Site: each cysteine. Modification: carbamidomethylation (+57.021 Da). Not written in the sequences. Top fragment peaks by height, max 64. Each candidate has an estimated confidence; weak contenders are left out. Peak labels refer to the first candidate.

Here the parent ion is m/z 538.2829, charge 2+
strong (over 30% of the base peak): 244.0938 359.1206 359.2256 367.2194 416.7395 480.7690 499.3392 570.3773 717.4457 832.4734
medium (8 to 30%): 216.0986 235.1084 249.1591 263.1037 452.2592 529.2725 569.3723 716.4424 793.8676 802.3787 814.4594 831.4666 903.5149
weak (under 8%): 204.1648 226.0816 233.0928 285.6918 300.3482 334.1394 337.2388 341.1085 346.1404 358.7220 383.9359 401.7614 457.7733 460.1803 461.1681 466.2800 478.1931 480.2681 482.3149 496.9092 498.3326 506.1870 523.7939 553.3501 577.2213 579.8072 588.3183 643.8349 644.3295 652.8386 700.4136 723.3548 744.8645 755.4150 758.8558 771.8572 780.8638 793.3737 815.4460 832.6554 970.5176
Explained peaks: 367.2194 [y2]; 499.3392 [y3]; 570.3773 [y4]; 285.6918 [y4 2+]; 717.4457 [y5]; 359.2256 [y5 2+]; 832.4734 [y6]; 416.7395 [y6 2+]; 903.5149 [y7]; 452.2592 [y7 2+]; 480.7690 [y8 2+]; 244.0938 [b3]; 359.1206 [b4]; 506.1870 [b5]; 577.2213 [b6]; 482.3149 [y3-NH3]; 553.3501 [y4-NH3]; 700.4136 [y5-NH3]; 814.4594 [y6-H2O]; 815.4460 [y6-NH3]; 226.0816 [b3-H2O]; 341.1085 [b4-H2O]; 216.0986 [a3]; 478.1931 [a5]; 529.2725 [precursor-H2O 2+]; 204.1648 [int. AK(+4)]; 235.1084 [int. DF-CO]; 263.1037 [int. DF]; 334.1394 [int. ADF]
Sequence: DGADFAK(+4)WR(+6)
Match confidence: very high
Modified residues: a SILAC label on K7 and a heavy SILAC label on R9
Molecular formula: C42[13C]6H64[2H]4N14O14
Precursor mass error: +1.9 ppm
Backbone bonds with an ion: 7 of 8
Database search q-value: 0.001

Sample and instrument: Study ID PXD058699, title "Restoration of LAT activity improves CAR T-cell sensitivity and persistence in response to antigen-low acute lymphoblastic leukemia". Sample origin: Homo sapiens. Proteins were subjected to digestion with trypsin. MS/MS on Q Exactive HF-X, fragmentation by HCD.